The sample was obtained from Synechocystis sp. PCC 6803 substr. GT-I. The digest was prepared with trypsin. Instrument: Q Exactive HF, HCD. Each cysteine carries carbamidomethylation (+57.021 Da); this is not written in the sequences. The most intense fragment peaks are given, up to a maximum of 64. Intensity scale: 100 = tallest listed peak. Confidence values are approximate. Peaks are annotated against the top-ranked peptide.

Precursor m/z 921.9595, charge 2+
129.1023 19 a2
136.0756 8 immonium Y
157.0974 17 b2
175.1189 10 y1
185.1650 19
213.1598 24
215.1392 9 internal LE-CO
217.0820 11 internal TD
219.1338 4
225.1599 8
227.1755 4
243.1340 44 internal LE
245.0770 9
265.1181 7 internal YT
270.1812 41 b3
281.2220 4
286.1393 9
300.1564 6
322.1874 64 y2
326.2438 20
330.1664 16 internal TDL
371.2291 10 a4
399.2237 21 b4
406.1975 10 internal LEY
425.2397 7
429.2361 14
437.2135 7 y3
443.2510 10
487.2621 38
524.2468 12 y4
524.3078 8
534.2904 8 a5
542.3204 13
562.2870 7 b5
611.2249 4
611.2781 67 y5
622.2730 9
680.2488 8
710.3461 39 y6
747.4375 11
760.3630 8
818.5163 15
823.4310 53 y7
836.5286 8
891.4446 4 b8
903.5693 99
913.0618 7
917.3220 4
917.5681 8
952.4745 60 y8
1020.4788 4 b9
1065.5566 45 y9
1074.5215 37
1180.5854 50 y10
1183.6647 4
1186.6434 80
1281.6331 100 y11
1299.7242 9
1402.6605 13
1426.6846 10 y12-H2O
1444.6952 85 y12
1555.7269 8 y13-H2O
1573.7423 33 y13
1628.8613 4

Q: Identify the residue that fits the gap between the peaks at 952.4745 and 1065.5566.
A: The gap equals 113.0821 and corresponds to leucine or isoleucine (L/I), which has a residue mass of 113.0841.

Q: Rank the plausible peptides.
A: GVLEYTDLELVSSDFR [99%]
Another precursor seems to contribute: VISELLPNLDSGLTTLR, 2+, precursor 921.02. Ions: 213.1598 b2 | 429.2361 b4 | 542.3204 b5 | 747.4375 y7 | 1186.6434 y11 | 1299.7242 y12